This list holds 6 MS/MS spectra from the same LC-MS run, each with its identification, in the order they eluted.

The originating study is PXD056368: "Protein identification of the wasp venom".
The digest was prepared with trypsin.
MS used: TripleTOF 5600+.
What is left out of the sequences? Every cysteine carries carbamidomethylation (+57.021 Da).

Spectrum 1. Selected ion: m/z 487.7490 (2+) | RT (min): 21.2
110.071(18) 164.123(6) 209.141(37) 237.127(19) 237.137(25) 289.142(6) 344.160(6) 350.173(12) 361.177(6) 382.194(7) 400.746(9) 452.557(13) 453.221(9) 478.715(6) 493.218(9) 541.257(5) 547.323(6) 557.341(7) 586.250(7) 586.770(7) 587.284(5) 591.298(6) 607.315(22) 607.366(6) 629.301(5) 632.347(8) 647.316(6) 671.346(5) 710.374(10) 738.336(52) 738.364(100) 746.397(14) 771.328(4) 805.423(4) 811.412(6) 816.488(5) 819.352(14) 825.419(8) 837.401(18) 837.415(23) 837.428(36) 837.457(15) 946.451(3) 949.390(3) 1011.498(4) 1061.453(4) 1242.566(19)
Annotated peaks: 361.177 y3 +GER, 607.315 y5 +FV, 738.364 y6 +M, 837.428 y7 +V, 237.137 b2 +HV, 671.346 b6, 344.160 y3-NH3, 209.141 a2, 110.071 immonium H
Best match: HVMFVGER [0.90]
Observed mass: 973.483 Da

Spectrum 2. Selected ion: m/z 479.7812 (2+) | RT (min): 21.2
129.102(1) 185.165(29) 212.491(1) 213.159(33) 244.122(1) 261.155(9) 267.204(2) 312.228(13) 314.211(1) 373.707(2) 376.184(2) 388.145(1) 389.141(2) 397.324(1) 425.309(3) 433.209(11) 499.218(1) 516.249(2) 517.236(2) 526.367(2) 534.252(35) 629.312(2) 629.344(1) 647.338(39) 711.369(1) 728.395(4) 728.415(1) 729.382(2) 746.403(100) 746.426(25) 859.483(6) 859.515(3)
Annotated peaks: 261.155 y2 +NK, 376.184 y3 +D, 433.209 y4 +G, 534.252 y5 +T, 647.338 y6 +I, 746.403 y7 +V, 373.707 y7²⁺, 859.483 y8 +I, 213.159 b2 +VI, 312.228 b3 +V, 425.309 b4 +I, 526.367 b5 +T, 129.102 y1-H2O, 516.249 y5-H2O, 728.395 y7-H2O, 729.382 y7-NH3, 185.165 a2, 388.145 internal-TGDN
Best match: VIVITGDNK [0.99]
Observed mass: 957.548 Da

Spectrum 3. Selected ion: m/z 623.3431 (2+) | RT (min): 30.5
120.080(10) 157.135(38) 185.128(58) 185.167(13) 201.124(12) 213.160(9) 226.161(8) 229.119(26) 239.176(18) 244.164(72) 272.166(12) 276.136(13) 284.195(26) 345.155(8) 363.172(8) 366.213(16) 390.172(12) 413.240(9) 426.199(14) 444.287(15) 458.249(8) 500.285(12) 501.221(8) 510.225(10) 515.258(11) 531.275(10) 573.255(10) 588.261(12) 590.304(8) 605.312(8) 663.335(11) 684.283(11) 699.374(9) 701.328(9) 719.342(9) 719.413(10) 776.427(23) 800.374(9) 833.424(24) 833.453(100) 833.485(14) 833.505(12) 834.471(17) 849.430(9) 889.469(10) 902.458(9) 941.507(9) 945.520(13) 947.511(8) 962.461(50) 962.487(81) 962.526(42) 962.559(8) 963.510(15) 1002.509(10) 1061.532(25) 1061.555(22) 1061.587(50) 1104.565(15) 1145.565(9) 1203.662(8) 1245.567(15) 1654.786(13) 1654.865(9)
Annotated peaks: 244.164 y2 +PK, 444.287 y4 +SL, 719.413 y6 +FQ, 776.427 y7 +G, 833.453 y8 +G, 962.487 y9 +E, 1061.555 y10 +V, 531.275 y10²⁺, 185.128 b2 +AL, 284.195 b3 +V, 413.240 b4 +E, 1002.509 b10, 157.135 a2, 201.124 internal-SL, 213.160 internal-LV, 229.119 internal-VE, 120.080 immonium F
Best match: ALVEGGFQSLPK [0.99]
Observed mass: 1244.672 Da

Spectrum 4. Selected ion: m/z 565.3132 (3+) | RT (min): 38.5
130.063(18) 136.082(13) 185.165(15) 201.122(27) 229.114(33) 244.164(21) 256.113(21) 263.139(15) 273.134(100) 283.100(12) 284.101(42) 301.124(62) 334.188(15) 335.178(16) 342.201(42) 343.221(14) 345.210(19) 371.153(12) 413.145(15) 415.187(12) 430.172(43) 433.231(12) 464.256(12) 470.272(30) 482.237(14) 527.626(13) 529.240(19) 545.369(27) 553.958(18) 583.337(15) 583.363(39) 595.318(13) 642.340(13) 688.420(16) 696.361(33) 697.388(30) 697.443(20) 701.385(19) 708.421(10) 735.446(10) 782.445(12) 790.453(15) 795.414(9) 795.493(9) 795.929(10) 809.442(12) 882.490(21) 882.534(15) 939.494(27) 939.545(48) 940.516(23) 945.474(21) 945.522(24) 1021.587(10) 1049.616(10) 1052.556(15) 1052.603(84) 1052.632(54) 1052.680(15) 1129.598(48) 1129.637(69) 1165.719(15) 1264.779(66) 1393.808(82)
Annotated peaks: 244.164 y2 +PK, 345.210 y3 +T, 882.490 y8, 470.272 y9²⁺ +G, 1052.603 y10 +I, 1264.779 y12 +VI, 1393.808 y13 +E, 790.453 y14²⁺ +W, 301.124 b2 +NW, 430.172 b3 +E, 529.240 b4 +V, 284.101 b2-NH3, 413.145 b3-NH3, 795.414 b7-NH3, 273.134 a2, 342.201 internal-EVI
Best match: NWEVIIGSSHIITPK [0.99]
Observed mass: 1692.918 Da

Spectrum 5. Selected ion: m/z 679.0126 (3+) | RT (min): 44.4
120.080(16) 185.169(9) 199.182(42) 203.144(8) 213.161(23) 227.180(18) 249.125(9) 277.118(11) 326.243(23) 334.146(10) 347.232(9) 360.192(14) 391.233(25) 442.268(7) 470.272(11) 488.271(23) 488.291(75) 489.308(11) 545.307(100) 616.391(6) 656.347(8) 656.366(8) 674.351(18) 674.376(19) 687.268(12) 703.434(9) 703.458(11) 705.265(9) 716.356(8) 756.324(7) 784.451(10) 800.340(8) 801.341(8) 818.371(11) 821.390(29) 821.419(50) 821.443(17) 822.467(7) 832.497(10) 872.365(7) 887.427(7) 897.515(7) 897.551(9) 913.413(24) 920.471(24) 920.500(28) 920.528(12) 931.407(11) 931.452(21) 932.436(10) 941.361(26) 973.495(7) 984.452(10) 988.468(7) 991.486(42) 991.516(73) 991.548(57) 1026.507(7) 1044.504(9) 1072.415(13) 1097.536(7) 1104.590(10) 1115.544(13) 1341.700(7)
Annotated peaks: 391.233 y3 +PFK, 488.291 y4 +P, 545.307 y5 +G, 674.351 y6 +E, 821.419 y7 +F, 920.500 y8 +V, 991.516 y9 +A, 1104.590 y10 +I, 227.180 b2 +LI, 716.356 b7, 931.452 b9 +NT, 1044.504 b10 +I, 1115.544 b11 +A, 656.347 y6-H2O, 913.413 b9-H2O, 1026.507 b10-H2O, 1097.536 b11-H2O, 199.182 a2, 249.125 internal-FE-CO, 277.118 internal-FE, 120.080 immonium F
Best match: LITGSEDNTIAVFEGPPFK [0.99]
Observed mass: 2034.016 Da

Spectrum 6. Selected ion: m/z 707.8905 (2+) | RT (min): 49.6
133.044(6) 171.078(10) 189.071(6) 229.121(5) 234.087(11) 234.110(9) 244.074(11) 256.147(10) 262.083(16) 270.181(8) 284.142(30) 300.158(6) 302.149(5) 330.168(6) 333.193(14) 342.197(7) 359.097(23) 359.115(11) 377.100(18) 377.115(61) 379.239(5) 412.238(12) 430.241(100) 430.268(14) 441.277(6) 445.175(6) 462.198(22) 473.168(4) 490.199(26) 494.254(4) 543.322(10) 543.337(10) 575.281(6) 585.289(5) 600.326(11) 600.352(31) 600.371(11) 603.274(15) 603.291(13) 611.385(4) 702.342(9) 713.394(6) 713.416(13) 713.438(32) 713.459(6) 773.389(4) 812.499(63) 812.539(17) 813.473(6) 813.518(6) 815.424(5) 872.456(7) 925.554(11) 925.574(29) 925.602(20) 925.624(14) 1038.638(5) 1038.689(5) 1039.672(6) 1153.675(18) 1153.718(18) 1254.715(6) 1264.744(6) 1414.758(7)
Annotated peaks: 333.193 y2 +WK, 430.241 y3 +P, 543.322 y4 +L, 600.352 y5 +G, 713.438 y6 +L, 812.499 y7 +V, 925.574 y8 +I, 1038.689 y9 +L, 1153.718 y10 +D, 262.083 b2 +CT, 377.115 b3 +D, 490.199 b4 +L, 603.274 b5 +I, 702.342 b6 +V, 815.424 b7 +L, 872.456 b8 +G, 244.074 b2-H2O, 359.097 b3-H2O, 133.044 a1, 234.087 a2, 462.198 a4, 270.181 internal-VLG, 330.168 internal-TDL
Best match: CTDLIVLGLPWK [0.99]
Observed mass: 1413.766 Da